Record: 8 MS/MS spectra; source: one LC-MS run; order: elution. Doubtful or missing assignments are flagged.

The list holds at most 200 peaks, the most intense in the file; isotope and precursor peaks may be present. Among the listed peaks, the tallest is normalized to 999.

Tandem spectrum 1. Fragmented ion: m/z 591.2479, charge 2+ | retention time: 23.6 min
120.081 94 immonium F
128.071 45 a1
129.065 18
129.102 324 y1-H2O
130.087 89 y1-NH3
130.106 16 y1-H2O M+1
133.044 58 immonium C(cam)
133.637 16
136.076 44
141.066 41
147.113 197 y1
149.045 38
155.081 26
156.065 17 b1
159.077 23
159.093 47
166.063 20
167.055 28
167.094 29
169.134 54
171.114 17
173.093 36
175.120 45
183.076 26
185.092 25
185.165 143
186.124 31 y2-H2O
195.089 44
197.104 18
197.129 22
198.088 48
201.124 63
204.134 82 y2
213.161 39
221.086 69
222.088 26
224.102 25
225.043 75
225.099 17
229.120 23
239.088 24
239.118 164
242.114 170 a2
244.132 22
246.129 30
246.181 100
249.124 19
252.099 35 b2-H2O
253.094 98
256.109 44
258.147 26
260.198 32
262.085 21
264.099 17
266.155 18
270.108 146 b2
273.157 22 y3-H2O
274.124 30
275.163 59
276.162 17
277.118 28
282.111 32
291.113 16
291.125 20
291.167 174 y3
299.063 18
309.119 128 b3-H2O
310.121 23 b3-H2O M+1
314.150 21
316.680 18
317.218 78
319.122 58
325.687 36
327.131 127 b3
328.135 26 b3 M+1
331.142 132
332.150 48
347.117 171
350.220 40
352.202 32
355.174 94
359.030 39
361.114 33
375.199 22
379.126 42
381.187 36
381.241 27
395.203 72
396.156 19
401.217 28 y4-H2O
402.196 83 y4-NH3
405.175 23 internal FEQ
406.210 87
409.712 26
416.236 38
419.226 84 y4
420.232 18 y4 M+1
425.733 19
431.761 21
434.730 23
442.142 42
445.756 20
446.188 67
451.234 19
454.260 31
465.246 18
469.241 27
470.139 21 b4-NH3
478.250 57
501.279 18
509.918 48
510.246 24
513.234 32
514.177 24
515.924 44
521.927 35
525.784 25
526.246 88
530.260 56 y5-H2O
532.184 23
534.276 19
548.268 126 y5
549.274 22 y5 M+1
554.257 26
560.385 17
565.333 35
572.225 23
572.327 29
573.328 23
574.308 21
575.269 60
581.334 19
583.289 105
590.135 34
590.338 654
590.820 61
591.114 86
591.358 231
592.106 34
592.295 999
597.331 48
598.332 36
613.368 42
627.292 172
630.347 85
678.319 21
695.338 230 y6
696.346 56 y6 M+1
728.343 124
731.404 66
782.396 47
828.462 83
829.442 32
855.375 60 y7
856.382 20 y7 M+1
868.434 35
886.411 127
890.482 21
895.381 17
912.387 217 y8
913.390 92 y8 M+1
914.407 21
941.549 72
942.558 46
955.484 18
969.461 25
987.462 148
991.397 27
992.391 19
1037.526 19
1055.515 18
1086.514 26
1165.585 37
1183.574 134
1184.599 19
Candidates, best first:
1. (+26)-ENGC(cam)FEQSGK, probability 90%
Calculated monoisotopic mass: 1180.4819 Da
Cleavages seen: 9 of 9

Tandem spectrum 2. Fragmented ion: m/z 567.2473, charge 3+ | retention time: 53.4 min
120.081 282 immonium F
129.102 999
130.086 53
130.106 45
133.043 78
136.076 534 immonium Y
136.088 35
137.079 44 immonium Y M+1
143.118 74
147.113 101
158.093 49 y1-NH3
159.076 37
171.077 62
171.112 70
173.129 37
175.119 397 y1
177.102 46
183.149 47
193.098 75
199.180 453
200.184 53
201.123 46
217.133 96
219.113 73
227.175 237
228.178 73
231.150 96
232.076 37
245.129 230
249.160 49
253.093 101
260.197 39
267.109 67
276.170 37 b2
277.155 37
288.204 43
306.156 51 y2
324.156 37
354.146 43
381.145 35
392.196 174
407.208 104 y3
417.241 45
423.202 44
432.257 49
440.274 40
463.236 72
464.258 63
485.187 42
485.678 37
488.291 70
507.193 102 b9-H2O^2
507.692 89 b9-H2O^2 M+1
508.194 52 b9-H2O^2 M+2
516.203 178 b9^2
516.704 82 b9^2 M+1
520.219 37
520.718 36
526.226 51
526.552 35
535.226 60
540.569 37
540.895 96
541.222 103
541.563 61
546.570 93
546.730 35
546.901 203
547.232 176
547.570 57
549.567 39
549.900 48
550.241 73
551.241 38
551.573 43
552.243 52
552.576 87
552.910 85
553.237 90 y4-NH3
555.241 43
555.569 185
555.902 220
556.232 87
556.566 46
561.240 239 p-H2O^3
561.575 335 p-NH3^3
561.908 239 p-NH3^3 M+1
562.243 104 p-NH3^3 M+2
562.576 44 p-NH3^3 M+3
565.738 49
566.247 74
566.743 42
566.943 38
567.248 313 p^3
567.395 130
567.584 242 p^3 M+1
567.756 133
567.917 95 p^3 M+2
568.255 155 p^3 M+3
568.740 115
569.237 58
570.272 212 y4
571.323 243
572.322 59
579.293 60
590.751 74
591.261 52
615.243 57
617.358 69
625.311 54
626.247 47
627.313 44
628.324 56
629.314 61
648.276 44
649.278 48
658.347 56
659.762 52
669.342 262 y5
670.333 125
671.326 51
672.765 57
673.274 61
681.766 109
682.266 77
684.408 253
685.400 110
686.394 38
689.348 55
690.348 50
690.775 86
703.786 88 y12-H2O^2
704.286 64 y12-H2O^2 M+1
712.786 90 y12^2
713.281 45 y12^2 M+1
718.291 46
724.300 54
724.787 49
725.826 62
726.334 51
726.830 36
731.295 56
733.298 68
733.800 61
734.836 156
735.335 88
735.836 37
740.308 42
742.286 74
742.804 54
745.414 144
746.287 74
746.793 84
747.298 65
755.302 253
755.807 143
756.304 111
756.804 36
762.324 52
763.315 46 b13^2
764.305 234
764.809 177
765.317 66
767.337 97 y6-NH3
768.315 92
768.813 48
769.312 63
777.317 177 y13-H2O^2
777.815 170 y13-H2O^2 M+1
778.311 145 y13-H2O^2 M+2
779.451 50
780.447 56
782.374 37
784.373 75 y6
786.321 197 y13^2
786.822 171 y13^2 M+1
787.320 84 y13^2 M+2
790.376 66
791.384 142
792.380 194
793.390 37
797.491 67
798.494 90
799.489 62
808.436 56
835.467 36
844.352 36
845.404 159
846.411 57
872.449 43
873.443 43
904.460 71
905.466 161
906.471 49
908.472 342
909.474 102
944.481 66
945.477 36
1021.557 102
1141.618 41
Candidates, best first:
1. KFEDGLSTDVYTMR + a calcium ion in place of two protons (+37.947 Da) (site open), probability 90%

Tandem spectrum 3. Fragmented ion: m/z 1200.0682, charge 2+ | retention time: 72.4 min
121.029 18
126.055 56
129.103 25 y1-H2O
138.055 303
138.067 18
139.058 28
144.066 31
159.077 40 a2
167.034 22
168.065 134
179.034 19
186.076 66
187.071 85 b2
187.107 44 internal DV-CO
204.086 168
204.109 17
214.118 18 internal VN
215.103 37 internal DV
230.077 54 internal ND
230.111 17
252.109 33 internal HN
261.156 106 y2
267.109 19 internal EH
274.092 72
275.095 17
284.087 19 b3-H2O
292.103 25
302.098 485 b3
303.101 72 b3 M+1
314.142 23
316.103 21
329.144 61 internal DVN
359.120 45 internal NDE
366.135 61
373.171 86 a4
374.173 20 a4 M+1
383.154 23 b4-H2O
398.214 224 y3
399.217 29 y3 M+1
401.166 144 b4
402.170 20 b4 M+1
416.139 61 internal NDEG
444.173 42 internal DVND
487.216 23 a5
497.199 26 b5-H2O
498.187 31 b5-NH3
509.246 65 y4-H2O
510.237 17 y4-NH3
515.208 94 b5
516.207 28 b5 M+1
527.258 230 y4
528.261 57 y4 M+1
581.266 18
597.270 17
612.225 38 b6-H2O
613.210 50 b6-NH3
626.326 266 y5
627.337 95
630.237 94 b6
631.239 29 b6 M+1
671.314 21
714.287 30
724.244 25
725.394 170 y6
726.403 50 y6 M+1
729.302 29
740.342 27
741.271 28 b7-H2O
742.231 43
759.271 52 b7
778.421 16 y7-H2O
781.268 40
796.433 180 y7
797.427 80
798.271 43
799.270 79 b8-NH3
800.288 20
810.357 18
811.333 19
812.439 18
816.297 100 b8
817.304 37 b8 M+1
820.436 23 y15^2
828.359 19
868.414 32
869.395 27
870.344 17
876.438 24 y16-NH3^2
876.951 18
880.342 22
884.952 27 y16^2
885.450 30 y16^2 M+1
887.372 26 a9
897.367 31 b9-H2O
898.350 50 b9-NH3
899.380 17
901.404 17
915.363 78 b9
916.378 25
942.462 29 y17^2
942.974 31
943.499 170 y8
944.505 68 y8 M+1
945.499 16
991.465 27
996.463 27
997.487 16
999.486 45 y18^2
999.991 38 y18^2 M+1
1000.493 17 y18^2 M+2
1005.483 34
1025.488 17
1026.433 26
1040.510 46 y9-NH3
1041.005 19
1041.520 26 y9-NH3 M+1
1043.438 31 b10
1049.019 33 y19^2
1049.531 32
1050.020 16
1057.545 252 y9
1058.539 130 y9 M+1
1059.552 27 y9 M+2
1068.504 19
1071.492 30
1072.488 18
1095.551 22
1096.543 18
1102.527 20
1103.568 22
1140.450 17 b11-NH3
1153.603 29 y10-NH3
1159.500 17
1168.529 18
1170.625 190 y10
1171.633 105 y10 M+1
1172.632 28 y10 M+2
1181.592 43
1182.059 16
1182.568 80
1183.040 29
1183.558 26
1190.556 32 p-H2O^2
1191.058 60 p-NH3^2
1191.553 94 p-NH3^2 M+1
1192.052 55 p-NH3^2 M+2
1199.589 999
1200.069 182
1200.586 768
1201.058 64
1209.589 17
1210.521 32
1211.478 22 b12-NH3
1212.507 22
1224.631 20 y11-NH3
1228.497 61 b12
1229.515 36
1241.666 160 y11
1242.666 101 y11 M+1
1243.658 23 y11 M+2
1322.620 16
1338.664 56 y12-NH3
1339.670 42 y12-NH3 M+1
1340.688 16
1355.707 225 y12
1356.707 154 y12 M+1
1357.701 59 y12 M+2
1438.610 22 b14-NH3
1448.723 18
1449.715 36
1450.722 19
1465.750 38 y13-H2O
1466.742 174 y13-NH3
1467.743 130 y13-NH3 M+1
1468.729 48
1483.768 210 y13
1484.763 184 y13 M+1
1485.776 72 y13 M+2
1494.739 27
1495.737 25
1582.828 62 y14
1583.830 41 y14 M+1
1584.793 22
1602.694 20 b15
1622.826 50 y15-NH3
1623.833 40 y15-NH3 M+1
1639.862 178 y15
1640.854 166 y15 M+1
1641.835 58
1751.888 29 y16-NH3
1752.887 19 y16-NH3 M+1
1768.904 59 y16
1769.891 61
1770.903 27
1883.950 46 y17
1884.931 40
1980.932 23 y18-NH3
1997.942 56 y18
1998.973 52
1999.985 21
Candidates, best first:
1. DADVNDEGVQNALNFAVVEHNK at M+1, probability 99%
Calculated monoisotopic mass: 2397.1197 Da
Cleavages seen: 19 of 21

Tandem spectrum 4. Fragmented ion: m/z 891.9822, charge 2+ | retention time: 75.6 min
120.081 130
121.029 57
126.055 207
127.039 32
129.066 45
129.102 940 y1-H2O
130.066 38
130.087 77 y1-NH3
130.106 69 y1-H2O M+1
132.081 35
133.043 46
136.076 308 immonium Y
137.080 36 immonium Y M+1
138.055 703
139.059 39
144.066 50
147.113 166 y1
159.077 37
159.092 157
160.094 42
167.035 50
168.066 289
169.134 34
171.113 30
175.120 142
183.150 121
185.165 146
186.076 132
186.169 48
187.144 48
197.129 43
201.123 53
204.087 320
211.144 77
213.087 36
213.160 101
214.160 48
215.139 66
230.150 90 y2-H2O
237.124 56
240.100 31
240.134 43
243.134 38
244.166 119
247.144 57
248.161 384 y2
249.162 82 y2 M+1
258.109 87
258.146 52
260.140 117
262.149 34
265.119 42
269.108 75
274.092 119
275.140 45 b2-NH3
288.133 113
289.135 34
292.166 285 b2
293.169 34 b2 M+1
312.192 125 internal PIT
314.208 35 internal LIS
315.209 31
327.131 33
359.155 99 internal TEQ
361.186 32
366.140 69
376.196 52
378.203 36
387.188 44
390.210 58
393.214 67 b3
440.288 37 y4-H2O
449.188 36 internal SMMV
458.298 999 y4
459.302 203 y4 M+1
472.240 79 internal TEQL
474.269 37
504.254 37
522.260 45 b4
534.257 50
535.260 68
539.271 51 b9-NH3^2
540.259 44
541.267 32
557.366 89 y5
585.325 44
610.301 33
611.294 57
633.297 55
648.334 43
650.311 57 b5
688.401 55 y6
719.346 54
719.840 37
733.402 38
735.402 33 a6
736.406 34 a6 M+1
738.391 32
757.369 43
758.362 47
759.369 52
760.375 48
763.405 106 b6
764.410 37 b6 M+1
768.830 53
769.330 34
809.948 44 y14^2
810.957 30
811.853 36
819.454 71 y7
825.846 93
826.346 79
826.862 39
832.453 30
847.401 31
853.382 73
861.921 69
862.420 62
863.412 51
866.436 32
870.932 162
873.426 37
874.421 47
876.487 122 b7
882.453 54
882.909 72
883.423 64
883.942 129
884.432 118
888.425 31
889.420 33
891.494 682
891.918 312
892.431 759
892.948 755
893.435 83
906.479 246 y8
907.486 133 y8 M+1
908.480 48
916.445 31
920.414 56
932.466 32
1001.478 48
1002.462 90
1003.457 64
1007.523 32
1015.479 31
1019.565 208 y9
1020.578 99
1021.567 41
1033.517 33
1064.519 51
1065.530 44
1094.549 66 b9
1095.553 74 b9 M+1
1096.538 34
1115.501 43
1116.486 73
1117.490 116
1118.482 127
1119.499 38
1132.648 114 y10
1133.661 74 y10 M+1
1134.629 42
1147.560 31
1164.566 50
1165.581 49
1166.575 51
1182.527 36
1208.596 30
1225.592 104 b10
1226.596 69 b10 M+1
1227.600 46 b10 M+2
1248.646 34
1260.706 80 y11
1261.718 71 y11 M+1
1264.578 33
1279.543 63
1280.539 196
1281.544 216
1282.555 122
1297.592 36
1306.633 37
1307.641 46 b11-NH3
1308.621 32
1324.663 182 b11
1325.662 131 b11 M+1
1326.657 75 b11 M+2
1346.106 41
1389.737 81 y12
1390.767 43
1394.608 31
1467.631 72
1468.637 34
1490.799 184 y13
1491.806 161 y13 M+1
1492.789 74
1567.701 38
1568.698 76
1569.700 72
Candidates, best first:
1. YKTEQLISMMVPITK at M+1, probability 99%
Calculated monoisotopic mass: 1780.9467 Da
Cleavages seen: 13 of 14

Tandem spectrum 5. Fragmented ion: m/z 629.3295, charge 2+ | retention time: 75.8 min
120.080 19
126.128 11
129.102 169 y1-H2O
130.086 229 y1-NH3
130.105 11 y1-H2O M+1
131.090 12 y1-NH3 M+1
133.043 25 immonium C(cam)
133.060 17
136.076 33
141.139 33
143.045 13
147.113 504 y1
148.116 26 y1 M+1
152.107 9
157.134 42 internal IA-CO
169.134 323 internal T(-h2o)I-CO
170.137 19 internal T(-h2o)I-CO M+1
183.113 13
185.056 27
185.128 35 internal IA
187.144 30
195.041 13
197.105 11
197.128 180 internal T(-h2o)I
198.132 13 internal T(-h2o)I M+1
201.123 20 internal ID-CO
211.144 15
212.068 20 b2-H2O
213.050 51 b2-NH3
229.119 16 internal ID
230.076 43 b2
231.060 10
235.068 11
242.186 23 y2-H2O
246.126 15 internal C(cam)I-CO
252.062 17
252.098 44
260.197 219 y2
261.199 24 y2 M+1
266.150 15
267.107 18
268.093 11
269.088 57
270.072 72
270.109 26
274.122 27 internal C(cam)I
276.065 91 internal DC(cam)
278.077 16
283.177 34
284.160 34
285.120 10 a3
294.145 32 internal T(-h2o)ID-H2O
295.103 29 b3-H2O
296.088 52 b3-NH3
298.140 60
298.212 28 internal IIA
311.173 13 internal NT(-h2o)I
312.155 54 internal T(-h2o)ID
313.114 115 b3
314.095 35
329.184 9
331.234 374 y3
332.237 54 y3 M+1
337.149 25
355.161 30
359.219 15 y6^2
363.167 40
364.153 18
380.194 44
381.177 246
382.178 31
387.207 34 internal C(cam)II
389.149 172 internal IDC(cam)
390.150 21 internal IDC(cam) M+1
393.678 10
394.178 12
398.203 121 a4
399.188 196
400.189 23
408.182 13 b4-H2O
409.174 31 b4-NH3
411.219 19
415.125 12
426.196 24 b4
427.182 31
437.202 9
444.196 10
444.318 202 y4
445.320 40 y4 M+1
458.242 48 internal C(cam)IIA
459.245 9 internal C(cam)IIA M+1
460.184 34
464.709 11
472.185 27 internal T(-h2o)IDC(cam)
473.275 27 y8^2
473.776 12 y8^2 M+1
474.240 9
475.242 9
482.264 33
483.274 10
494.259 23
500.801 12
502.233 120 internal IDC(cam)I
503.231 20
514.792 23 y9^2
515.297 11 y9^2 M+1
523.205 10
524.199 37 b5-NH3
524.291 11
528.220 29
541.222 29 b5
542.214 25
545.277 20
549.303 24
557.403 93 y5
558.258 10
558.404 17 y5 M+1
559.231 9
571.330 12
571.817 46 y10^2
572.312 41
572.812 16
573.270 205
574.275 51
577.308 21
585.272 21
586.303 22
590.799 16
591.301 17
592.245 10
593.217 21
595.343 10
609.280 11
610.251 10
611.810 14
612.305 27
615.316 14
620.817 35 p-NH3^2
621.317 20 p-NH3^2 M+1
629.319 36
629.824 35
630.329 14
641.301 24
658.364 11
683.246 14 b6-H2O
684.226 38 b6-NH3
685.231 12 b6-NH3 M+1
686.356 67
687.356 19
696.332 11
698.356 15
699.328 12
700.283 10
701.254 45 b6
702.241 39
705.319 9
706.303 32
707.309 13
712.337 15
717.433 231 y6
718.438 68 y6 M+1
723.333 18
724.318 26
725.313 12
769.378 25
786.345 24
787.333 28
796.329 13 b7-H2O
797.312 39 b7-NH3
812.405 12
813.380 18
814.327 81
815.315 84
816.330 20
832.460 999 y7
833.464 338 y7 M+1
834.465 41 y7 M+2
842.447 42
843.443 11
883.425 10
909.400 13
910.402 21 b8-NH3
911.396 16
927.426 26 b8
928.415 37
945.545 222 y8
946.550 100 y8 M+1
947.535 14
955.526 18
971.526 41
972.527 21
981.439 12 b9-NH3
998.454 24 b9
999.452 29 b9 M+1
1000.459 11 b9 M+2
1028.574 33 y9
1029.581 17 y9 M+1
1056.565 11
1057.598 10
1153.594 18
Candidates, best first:
1. DNT(-h2o)IDC(cam)IIAIK, probability 90%
Calculated monoisotopic mass: 1256.6435 Da
Cleavages seen: 10 of 10

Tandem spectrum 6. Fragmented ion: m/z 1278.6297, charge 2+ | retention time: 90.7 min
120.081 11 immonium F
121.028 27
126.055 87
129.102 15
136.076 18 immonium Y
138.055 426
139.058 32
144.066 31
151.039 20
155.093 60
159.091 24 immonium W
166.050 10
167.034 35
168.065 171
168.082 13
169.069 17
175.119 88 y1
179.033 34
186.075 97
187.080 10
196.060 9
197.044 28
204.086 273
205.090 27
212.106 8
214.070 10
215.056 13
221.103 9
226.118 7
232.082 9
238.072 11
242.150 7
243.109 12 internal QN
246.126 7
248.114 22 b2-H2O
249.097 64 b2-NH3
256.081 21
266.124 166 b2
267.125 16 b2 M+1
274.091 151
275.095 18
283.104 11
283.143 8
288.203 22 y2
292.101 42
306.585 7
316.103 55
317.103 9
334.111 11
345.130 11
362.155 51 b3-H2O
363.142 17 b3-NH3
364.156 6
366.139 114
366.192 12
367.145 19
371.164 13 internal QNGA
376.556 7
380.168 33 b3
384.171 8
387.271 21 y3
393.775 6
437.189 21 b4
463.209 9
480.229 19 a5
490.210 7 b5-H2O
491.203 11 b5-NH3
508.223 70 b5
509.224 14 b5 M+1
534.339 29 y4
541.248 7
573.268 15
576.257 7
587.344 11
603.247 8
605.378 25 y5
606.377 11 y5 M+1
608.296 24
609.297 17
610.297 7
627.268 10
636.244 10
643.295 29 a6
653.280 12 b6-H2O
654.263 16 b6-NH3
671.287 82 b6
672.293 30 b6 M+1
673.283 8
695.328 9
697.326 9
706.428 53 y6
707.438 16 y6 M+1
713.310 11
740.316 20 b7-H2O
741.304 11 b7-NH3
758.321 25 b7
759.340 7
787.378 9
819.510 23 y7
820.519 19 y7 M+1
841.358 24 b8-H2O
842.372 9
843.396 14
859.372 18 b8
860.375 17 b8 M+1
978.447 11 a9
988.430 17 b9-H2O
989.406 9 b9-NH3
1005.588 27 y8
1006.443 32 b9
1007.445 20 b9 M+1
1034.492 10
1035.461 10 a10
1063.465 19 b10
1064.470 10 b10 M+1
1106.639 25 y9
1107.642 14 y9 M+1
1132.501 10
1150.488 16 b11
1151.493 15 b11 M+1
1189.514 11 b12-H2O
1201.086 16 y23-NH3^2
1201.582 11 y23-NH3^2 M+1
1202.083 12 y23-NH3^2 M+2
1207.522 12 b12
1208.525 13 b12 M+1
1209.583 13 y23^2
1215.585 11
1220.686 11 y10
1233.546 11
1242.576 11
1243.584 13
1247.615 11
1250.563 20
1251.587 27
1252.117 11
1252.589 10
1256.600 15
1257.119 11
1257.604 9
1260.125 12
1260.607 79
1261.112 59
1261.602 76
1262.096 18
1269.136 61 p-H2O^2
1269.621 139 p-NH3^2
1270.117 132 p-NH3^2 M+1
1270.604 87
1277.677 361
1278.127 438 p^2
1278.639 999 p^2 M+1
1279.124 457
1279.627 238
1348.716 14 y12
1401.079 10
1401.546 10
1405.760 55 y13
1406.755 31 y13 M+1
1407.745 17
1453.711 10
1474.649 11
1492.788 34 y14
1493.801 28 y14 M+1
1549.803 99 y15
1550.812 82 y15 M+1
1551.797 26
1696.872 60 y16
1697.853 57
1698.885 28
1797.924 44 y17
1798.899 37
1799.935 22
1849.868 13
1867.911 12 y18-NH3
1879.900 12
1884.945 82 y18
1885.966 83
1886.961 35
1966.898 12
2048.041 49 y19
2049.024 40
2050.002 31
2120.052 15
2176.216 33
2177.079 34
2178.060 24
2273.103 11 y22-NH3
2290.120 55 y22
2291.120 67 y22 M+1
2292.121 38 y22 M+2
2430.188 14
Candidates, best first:
1. HQNGAYSTFGSGAGNTWLTAFVLR at M+1, probability 99%
Calculated monoisotopic mass: 2554.2353 Da
Cleavages seen: 22 of 23

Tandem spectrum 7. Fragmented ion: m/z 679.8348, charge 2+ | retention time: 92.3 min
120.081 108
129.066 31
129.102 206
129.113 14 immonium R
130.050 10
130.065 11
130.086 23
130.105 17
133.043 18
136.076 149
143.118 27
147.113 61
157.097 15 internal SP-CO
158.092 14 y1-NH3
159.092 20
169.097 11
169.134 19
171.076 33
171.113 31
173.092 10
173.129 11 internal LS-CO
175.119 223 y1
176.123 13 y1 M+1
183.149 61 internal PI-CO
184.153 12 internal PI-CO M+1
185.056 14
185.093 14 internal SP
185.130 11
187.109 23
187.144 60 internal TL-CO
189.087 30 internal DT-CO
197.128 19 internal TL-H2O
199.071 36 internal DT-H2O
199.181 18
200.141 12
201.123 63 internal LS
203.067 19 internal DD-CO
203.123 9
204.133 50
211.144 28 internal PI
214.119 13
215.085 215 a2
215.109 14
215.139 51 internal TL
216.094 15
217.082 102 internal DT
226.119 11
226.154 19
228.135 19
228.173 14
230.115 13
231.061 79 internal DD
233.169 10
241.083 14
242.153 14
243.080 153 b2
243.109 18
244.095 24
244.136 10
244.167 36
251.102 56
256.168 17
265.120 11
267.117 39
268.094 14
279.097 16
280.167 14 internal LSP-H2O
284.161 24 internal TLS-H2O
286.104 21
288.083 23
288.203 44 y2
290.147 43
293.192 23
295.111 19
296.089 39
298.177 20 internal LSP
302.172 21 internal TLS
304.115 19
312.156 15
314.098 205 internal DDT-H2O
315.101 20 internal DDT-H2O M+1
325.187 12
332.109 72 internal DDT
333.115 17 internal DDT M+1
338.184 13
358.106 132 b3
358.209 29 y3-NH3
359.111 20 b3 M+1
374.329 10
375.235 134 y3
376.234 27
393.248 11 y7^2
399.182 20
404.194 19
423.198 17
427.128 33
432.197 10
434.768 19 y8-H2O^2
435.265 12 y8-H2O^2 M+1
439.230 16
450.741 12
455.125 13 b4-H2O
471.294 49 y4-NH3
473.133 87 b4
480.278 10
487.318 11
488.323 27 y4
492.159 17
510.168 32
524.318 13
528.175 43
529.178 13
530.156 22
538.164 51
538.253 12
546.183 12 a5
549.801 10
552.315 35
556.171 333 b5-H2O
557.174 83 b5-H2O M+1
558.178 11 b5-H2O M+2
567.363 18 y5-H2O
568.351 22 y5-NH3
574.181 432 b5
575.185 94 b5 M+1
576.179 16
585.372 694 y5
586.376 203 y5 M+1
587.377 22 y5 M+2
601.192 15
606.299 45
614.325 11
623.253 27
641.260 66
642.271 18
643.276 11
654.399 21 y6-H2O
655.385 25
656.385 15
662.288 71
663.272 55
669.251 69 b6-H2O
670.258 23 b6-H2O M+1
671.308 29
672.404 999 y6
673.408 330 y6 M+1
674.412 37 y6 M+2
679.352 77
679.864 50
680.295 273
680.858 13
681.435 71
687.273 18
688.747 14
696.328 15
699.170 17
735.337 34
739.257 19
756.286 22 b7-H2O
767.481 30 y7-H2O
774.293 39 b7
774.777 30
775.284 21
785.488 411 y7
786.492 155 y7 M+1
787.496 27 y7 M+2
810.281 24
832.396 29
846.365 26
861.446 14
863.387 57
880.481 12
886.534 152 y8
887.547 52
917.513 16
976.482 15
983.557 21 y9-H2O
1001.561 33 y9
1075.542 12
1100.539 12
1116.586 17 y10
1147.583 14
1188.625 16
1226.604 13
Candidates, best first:
1. C(pyrocam)VDDTLSPISIR, probability 75%

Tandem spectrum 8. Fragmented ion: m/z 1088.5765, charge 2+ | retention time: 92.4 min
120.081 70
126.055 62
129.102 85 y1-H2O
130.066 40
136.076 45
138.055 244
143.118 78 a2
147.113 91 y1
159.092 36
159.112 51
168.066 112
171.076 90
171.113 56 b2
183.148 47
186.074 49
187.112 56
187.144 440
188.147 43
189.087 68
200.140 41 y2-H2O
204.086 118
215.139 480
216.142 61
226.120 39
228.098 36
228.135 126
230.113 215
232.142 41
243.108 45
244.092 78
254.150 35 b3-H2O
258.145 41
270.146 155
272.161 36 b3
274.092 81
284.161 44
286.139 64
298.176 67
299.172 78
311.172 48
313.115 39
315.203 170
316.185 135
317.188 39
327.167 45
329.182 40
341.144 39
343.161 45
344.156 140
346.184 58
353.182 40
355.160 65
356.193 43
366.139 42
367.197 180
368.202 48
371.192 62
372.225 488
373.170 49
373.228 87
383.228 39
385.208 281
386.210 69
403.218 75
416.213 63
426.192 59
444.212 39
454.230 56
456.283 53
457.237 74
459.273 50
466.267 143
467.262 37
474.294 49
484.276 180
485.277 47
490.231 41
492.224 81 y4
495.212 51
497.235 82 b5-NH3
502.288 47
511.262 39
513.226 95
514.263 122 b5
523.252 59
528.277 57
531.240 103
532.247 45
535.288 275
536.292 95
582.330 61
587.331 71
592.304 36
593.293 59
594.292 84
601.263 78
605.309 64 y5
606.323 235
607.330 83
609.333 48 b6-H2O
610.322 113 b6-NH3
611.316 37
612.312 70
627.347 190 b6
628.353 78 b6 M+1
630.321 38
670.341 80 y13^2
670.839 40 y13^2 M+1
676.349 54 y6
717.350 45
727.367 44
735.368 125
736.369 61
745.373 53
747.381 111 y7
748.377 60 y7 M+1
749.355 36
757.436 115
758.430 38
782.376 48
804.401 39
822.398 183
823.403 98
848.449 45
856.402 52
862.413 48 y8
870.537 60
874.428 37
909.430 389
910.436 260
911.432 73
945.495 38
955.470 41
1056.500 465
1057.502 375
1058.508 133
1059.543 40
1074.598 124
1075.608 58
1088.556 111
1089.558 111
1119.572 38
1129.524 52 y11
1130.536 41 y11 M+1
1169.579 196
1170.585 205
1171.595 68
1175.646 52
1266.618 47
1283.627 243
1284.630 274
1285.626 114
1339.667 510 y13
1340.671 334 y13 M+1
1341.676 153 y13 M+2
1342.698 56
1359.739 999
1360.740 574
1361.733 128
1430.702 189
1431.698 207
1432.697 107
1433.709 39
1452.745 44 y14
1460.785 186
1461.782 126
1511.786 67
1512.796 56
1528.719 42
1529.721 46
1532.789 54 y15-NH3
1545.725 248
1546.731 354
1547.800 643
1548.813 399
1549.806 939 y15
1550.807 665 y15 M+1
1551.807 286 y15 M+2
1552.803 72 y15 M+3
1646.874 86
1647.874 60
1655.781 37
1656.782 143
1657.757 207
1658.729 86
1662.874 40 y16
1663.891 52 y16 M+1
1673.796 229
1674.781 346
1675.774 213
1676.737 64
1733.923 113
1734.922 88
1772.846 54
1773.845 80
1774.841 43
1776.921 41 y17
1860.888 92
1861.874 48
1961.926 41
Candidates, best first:
1. AVTQNLPLPLD(-h2o)GIDAALC(cam)NAK, probability 45%
2. AVTQNLPLPLDGID(-h2o)AALC(cam)NAK, probability 45%
The doubt is over which residue is modified.

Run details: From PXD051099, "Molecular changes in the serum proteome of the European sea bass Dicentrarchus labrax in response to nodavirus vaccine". The sample analysed here came from Dicentrarchus labrax. Sample conditions: material: blood serum. Proteins were cut into peptides with trypsin. Spectra from Orbitrap Exploris 480.